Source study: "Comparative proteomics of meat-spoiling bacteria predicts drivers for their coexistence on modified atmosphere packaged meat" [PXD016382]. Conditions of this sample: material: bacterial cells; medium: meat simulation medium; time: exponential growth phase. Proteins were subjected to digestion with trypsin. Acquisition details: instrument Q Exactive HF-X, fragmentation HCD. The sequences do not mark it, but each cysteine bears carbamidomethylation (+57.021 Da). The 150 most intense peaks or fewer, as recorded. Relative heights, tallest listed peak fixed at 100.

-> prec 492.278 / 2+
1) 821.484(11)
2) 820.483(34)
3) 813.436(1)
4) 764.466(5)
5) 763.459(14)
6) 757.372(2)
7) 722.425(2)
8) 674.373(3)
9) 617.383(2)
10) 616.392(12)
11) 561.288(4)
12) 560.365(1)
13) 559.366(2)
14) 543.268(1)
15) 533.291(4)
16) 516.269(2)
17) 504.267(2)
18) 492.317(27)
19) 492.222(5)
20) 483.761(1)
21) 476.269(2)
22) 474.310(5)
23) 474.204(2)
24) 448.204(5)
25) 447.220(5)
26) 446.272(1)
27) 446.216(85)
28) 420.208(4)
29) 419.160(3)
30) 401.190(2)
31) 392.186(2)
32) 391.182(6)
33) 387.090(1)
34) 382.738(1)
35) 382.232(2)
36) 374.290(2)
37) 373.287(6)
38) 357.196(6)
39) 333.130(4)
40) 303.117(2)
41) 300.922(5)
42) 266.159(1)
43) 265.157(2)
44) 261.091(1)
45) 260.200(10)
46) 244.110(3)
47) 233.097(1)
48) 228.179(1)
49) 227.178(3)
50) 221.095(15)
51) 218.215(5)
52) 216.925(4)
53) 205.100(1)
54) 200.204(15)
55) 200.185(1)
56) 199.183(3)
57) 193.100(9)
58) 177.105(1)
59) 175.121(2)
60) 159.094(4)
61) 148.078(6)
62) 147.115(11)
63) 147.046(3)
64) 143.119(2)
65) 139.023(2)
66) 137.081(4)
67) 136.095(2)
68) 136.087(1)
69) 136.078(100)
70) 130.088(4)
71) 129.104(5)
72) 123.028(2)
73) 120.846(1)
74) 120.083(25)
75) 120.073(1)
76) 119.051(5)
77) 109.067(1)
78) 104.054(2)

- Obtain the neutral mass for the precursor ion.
  982.541 Da, i.e. (m/z − 1.00728) × 2.

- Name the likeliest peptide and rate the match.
  YGFGWILK, 0.99

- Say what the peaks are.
  F immonium (120.083), y(1)-H2O (129.104), y(1)-NH3 (130.088), Y immonium (136.078), Y immonium 13C (137.081), y(1) (147.115), W immonium (159.094), GF-CO internal (177.105), a(2) (193.100), IL-CO internal (199.183), GF internal (205.100), b(2) (221.095), IL internal (227.178), GW internal (244.110), y(2) (260.200), GWI internal (357.196), y(3) (373.287), y(3) 13C (374.290), y(6)²⁺ (382.232), FGW internal (391.182), FGW internal 13C (392.186), GFGW internal (448.204), parent-NH3²⁺ (483.761), FGWI internal (504.267), y(4) (559.366), y(4) 13C (560.365), y(5) (616.392), y(6) (763.459), y(6) 13C (764.466), y(7) (820.483), y(7) 13C (821.484)

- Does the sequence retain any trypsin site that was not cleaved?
  No missed cleavages.